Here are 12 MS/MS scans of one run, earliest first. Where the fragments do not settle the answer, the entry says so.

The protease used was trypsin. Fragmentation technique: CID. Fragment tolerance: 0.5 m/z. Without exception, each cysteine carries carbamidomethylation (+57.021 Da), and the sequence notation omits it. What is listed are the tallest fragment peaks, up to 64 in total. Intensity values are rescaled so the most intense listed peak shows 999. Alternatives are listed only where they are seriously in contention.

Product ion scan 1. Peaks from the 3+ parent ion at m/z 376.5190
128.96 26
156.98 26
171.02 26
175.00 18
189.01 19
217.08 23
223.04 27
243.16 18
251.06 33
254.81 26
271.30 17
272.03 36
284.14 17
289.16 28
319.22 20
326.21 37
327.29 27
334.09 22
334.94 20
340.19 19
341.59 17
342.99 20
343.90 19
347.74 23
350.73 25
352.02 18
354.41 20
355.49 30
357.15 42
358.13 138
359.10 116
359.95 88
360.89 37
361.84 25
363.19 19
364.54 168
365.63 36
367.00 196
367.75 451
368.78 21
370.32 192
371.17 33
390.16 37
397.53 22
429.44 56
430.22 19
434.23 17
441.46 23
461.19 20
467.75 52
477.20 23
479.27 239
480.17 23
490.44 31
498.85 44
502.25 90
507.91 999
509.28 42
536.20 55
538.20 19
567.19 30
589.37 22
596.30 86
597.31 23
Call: LGVHEDSTNR
Match confidence: high, 99%
Mods: none; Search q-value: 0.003
Peak identities: 289.16 is y2; 390.16 is y3; 479.27 is y8^2; 507.91 is y9^2; 171.02 is b2; 536.20 is b5

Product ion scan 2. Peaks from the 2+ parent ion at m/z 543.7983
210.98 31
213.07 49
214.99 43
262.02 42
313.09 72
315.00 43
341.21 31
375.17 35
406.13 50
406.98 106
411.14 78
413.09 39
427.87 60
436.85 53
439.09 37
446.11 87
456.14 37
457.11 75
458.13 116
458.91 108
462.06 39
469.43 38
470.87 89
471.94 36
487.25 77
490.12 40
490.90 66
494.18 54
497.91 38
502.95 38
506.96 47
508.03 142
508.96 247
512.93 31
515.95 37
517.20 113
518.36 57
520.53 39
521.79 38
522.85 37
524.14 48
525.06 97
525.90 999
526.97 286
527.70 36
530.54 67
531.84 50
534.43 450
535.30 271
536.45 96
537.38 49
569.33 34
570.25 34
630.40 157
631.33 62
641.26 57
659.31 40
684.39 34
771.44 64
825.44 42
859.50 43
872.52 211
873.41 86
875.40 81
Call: GDAGGVLAAISR
Match confidence: high, 99%
Mods: none; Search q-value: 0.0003
Peak identities: 262.02 is y2; 375.17 is y3; 446.11 is y4; 517.20 is y5; 630.40 is y6; 458.13 is y10^2; 457.11 is b6; 570.25 is b7; 641.26 is b8; 439.09 is b6-18; 534.43 is precursor-18^2; 631.33 is y6 13C

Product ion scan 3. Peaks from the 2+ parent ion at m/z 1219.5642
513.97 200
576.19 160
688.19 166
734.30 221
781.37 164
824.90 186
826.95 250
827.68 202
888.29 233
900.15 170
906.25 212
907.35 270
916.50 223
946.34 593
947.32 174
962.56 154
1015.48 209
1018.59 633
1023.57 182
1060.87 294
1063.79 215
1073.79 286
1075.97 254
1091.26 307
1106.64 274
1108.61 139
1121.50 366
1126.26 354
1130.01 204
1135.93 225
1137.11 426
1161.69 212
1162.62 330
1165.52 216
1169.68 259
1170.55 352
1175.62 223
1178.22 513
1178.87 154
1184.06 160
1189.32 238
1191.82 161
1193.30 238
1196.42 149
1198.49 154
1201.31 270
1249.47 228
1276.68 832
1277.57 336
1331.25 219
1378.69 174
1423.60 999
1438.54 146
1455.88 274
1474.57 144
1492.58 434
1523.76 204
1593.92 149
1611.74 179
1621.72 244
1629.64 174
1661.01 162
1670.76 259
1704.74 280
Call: STVDPSTEVVFSENPDSAAVDSGK
Match confidence: high, 99%
Mods: none; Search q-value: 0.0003
Peak identities: 576.19 is y6; 734.30 is y8; 946.34 is y10; 1189.32 is y12; 1276.68 is y13; 1423.60 is y14; 1621.72 is y16; 1018.59 is y20^2; 1075.97 is y21^2; 688.19 is b7; 916.50 is b9; 1015.48 is b10; 1162.62 is b11; 1249.47 is b12; 1378.69 is b13; 1492.58 is b14; 1704.74 is b16; 1474.57 is b14-18; 888.29 is a9; 947.32 is y10 13C; 1277.57 is y13 13C

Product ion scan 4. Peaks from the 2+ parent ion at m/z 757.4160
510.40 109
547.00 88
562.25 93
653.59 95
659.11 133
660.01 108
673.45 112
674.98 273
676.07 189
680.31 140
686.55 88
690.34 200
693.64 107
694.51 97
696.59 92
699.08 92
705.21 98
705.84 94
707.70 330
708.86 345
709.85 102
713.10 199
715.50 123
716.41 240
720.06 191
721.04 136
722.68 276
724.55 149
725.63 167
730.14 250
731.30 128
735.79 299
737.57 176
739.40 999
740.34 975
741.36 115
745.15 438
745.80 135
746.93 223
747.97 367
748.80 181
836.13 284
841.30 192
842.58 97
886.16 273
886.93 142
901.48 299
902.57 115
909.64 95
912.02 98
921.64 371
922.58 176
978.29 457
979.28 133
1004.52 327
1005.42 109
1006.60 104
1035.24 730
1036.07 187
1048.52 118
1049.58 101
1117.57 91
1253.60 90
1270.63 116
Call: APDIIYGNVLVDPK
Match confidence: fairly high, 90%
Mods: none; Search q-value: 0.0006
Peak identities: 841.30 is y8; 1004.52 is y9; 1117.57 is y10; 730.14 is b7; 1270.63 is b12; 1253.60 is b12-17; 673.45 is y12^2 or b6; 747.97 is precursor-18^2; 731.30 is b7 13C; 1005.42 is y9 13C

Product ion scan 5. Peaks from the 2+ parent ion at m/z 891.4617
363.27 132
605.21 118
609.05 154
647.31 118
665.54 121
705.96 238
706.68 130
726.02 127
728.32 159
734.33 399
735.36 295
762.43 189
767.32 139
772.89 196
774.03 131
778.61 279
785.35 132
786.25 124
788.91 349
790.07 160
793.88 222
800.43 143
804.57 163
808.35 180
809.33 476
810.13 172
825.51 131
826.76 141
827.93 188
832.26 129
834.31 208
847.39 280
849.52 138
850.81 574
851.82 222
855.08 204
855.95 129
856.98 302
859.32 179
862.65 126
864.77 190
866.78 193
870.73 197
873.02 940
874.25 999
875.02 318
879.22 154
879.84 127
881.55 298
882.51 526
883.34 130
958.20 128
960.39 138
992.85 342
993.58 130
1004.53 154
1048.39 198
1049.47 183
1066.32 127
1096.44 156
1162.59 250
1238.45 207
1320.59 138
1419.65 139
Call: LLYTEDSLISNAVSEK
Match confidence: high, 99%
Mods: none; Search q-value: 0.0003
Peak identities: 363.27 is y3; 647.31 is y6; 734.33 is y7; 847.39 is y8; 960.39 is y9; 1162.59 is y11; 778.61 is y14^2; 735.36 is b6; 1048.39 is b9; 1320.59 is b12; 1419.65 is b13; 882.51 is precursor-18^2

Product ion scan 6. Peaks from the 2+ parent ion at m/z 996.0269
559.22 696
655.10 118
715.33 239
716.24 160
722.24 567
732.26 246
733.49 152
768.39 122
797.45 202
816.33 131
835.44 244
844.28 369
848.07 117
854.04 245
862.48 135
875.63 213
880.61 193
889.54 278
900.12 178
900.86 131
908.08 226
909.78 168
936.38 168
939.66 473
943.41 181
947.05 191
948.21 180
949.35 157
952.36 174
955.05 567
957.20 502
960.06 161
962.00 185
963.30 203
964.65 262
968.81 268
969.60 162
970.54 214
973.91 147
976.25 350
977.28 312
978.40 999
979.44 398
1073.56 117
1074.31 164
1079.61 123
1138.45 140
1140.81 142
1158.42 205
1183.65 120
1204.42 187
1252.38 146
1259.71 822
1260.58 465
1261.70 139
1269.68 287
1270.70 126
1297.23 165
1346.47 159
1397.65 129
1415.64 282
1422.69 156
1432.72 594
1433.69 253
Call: LQVNNYPTLLLYPAEDK
Match confidence: high, 98%
Mods: none; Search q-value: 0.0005
Peak identities: 559.22 is y5; 722.24 is y6; 835.44 is y7; 1259.71 is y11; 1422.69 is y12; 875.63 is y15^2; 939.66 is y16^2; 732.26 is b6; 1269.68 is b11; 1432.72 is b12; 715.33 is b6-17; 1415.64 is b12-17; 1260.58 is y11 13C; 1270.70 is b11 13C; 1433.69 is b12 13C

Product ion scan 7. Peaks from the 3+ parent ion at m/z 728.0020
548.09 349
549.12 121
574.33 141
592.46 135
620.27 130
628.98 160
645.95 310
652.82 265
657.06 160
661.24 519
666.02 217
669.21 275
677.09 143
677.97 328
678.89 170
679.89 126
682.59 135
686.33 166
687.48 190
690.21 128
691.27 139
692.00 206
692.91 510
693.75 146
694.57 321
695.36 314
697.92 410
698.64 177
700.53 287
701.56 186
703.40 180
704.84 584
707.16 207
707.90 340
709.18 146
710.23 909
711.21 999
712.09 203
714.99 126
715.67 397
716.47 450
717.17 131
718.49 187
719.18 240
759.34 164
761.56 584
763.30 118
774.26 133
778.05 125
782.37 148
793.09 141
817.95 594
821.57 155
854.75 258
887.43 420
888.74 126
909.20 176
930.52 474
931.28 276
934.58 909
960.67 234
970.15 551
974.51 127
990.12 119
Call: DATFLGPDDNQYAILEEDR
Match confidence: low, 60%
Alternatives: something else, low, 40%
Peak identities: 661.24 is y5; 774.26 is y6; 669.21 is b12^2; 704.84 is b13^2; 761.56 is b14^2; 548.09 is y4 or b5; 817.95 is y14^2 or b15^2

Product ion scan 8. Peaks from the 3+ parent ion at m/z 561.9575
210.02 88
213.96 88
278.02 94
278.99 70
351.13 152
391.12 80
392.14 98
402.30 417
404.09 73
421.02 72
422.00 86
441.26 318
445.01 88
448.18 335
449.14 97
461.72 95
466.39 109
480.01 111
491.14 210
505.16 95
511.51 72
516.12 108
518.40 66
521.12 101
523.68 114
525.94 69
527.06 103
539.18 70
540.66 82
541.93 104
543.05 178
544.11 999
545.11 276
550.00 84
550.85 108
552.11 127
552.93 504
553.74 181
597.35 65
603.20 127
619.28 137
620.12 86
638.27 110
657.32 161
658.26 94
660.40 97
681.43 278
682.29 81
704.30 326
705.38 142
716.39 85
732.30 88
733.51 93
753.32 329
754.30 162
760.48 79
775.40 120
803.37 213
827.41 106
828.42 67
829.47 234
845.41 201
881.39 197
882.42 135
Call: VQISEFVQDFSGTVK
Match confidence: fairly high, 90%
Mods: none; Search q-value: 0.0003
Peak identities: 404.09 is y4; 491.14 is y5; 638.27 is y6; 753.32 is y7; 881.39 is y8; 441.26 is y8^2; 704.30 is b6; 803.37 is b7; 402.30 is b7^2; 466.39 is b8^2; 523.68 is b9^2; 597.35 is b10^2; 539.18 is b5-18; 660.40 is b12-18^2; 760.48 is b14-18^2; 705.38 is b6 13C; 754.30 is y7 13C; 882.42 is y8 13C

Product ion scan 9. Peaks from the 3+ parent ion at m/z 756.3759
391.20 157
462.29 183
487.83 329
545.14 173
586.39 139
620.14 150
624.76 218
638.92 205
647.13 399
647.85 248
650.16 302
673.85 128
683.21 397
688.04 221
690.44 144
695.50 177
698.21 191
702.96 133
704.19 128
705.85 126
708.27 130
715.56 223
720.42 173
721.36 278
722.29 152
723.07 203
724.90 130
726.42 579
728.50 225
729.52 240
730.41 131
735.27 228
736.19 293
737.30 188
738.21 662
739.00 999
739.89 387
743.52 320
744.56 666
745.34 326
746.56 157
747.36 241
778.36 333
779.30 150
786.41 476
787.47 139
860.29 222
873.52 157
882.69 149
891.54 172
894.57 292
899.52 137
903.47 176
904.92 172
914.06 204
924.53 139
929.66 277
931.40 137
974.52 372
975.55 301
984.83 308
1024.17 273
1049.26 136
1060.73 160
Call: MAGPFQEVAFNTPVGATSAPFK
Match confidence: fairly high, 90%
Mods: none; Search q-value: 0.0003
Peak identities: 391.20 is y3; 462.29 is y4; 650.16 is y6; 721.36 is y7; 778.36 is y8; 974.52 is y10; 487.83 is y10^2; 882.69 is y17^2; 931.40 is b9; 647.13 is b12^2; 903.47 is b18^2 or a9; 722.29 is y7 13C; 779.30 is y8 13C

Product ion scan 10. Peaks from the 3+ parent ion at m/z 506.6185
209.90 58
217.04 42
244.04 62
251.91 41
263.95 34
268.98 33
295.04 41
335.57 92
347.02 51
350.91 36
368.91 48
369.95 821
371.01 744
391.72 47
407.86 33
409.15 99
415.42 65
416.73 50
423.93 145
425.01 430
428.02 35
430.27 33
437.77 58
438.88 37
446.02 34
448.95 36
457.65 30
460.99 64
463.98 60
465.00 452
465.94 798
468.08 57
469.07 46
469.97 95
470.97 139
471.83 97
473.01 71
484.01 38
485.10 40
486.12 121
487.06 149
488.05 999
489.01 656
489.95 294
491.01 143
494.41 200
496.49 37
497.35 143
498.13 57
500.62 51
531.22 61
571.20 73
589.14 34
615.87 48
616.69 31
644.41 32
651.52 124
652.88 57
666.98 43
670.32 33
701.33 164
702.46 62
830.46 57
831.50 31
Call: DTATVTVEGITAVLK
Match confidence: high, 99%
Mods: none; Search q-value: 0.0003
Peak identities: 430.27 is y4; 531.22 is y5; 644.41 is y6; 701.33 is y7; 830.46 is y8; 465.00 is y9^2; 651.52 is y13^2; 217.04 is b2; 488.05 is b5; 589.14 is b6; 409.15 is b8^2; 494.41 is b10^2; 702.46 is y7 13C; 831.50 is y8 13C

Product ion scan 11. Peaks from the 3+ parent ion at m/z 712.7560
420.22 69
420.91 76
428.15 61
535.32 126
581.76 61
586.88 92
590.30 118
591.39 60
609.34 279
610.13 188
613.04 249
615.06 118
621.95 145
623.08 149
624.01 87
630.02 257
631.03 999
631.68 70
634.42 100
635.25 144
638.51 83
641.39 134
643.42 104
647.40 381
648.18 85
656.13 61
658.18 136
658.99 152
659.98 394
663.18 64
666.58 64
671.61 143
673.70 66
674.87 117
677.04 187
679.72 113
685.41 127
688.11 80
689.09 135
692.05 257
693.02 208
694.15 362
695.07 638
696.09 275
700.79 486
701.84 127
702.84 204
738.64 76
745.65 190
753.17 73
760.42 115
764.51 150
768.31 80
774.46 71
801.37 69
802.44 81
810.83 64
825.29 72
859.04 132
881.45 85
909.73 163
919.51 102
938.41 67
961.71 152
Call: LTPLAIELSEPVILGGLTTAK
Match confidence: high, 99%
Mods: none; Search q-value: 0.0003
Peak identities: 420.22 is y4; 590.30 is y6; 647.40 is y7; 760.42 is y8; 535.32 is y11^2; 643.42 is y13^2; 764.51 is y15^2; 961.71 is y19^2; 609.34 is b6; 738.64 is b7; 938.41 is b9; 689.09 is b13^2; 745.65 is b14^2; 802.44 is b16^2; 859.04 is b17^2; 909.73 is b18^2

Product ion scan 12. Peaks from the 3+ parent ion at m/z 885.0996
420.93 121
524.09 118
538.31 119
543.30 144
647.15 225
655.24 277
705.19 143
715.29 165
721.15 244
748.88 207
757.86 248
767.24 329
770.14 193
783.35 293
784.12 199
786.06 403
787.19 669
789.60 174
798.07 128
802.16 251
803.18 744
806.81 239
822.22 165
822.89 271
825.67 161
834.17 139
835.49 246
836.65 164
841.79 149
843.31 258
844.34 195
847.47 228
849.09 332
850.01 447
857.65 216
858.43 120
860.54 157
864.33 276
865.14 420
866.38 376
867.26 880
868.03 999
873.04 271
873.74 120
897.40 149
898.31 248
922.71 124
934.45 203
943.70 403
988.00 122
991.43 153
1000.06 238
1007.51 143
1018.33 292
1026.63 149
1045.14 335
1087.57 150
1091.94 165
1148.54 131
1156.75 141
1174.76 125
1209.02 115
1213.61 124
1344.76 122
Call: DLLIEAIEDAGFGADLISYGDDVNK
Match confidence: fairly high, 90%
Mods: none; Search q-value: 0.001
Peak identities: 647.15 is y6; 786.06 is y15^2; 943.70 is y18^2; 1000.06 is y19^2; 1156.75 is y22^2; 1344.76 is b13; 922.71 is b18^2; 655.24 is b6 or y12^2; 897.40 is y8 or b8